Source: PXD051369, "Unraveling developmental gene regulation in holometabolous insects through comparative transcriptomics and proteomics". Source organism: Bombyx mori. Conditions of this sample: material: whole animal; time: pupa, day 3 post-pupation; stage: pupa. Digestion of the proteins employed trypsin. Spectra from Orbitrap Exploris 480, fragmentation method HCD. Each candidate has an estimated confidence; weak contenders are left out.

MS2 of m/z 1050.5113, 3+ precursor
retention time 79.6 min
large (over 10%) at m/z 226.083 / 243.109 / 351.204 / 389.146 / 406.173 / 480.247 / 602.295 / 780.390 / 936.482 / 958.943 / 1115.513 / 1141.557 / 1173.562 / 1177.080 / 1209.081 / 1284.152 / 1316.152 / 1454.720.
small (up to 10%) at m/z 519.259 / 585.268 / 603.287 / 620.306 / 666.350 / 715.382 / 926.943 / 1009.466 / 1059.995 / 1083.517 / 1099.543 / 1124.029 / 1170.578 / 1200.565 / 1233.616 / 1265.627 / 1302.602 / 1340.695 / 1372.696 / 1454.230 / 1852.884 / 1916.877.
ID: unknown
Neutral mass: 3148.512 Da